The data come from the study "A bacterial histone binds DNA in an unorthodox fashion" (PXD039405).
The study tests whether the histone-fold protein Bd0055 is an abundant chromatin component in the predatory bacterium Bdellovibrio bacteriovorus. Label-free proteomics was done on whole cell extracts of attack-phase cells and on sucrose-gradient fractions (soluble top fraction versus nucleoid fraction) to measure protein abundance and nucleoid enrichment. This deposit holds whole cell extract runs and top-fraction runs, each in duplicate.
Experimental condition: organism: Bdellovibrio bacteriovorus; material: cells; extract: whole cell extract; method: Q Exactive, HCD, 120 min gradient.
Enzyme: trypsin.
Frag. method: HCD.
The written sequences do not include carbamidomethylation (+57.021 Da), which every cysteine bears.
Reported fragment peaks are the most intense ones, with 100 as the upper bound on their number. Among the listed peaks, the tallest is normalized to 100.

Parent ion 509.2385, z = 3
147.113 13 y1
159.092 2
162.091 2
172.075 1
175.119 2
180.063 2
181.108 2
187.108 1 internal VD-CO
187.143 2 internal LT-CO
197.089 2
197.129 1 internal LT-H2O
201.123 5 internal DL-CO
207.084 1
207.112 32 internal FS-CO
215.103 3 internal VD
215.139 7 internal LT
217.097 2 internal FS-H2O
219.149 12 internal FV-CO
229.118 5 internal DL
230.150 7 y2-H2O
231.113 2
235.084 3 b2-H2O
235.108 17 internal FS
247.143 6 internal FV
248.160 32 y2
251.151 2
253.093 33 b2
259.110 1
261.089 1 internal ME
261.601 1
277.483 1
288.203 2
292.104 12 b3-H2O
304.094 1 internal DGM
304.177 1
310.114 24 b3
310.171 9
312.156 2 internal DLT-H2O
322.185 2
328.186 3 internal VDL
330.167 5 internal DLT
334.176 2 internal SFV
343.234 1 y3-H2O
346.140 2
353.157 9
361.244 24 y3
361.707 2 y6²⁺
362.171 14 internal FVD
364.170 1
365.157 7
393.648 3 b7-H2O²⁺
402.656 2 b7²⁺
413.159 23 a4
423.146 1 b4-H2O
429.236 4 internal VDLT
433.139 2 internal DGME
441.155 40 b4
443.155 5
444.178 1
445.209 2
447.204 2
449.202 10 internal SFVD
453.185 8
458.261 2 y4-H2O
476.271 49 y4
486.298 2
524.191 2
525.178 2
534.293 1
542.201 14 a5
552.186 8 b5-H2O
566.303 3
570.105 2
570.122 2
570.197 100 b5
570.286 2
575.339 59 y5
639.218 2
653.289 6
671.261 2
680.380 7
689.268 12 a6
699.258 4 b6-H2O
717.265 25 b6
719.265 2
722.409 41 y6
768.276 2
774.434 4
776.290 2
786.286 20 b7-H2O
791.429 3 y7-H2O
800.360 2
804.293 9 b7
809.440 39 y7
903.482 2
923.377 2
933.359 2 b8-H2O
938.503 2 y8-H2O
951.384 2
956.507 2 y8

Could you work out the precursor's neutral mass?
With 1.00728 as the proton mass, (m/z − 1.00728) × 3 = 1524.694 Da.

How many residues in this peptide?
13 residues.

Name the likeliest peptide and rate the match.
HDGMEFSFVDLTK (99%)

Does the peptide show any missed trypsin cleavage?
None present.